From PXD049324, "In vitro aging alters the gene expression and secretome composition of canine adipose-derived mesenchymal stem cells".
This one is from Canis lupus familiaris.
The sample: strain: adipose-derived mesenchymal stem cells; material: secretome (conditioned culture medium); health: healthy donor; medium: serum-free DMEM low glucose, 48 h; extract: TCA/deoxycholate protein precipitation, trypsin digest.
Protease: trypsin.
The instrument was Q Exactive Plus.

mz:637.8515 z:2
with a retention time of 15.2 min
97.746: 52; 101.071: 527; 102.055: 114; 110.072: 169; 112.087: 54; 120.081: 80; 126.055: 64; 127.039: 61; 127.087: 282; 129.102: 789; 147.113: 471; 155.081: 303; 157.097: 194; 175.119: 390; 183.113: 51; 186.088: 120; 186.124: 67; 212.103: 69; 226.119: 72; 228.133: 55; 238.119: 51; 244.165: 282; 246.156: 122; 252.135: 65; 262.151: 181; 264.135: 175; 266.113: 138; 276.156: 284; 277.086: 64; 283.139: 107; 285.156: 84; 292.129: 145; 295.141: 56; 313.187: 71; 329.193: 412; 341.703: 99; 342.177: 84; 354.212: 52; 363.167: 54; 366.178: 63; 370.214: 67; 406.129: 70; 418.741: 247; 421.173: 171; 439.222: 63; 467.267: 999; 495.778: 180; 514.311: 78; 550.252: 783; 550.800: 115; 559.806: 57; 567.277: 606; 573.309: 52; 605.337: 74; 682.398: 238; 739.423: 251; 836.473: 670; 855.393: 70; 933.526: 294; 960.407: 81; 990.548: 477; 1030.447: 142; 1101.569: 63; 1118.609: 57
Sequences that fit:
1. GVQGPPGPAGKPGR, confident
Theoretical neutral mass: 1273.6891 Da | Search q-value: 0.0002 | Neutral mass: 1273.688 Da
Fragment assignments: 101.07: imm(Q), 112.09: imm(R-NH3), 127.09: int(GP-CO), 129.10: a2, 155.08: int(GP), 157.10: b2, 175.12: y1, 186.09: int(QG), 186.12: int(GK), 226.12: int(GPA), 228.13: int(VQ), 252.14: int(GPP), 283.14: int(QGP), 285.16: b3, 329.19: y3, 341.70: y7^2, 342.18: b4, 354.21: int(PAGK), 370.21: y8^2, 418.74: y9^2, 467.27: y10^2, 495.78: y11^2, 514.31: y5, 550.80: b13^2, 559.81: y12^2, 682.40: y7, 739.42: y8, 836.47: y9, 933.53: y10, 990.55: y11, 1118.61: y12